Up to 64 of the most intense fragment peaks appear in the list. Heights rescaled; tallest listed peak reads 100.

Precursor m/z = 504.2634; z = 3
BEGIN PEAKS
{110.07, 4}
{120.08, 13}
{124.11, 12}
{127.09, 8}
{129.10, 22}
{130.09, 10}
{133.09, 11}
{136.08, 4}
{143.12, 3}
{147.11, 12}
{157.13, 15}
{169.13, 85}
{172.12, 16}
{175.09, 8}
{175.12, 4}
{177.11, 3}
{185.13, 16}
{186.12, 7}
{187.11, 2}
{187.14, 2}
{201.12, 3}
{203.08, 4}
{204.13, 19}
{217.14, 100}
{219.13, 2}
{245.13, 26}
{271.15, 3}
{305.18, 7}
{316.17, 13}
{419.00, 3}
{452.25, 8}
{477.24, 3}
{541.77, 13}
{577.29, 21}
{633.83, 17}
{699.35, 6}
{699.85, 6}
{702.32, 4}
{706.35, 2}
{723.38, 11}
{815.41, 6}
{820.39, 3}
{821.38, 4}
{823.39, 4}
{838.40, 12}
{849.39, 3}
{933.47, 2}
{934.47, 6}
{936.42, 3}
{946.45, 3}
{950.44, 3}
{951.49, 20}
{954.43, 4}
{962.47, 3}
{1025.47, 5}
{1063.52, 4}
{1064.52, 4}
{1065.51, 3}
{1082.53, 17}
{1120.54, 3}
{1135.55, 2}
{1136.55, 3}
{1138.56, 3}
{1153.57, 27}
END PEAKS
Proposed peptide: IMIAMLDRDFTGK [confident]
Formula: C66H111N17O19S2
Calculated mass: 1509.7684 Da
Explained intensity: 67%
Backbone bonds with an ion: 11 of 12
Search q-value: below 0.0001
Protein match: Grancalcin (gca, A0A8P4KTW0)
Species: Dicentrarchus labrax
Measured neutral mass: 1509.768 Da
Fragment ions:
a2: 217.14
y10: 1153.57
b2: 245.13
y1-H2O: 129.10
y10^2: 577.29
y8: 951.49
y2: 204.13
y9: 1082.53
y11^2: 633.83
internal IA: 185.13
internal IA-CO: 157.13
internal MIA: 316.17
imm F: 120.08
y9^2: 541.77
y1: 147.11
y7: 838.40
y6: 723.38
y1-NH3: 130.09
y4: 452.25
internal AM-CO: 175.09
y3: 305.18
y2-H2O: 186.12
y12^2 isotope: 699.85
y12^2: 699.35
internal AM: 203.08
y7-NH3: 821.38
y9-H2O: 1064.52
y10-NH3: 1136.55
y7-H2O: 820.39
y6-NH3: 706.35
y2-NH3: 187.11
y10-H2O: 1135.55
y8-H2O: 933.47

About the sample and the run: Derived from Dicentrarchus labrax. The sample: material: liver; time: 85 days of feeding. Proteins were subjected to digestion with trypsin. These spectra were measured on Q Exactive.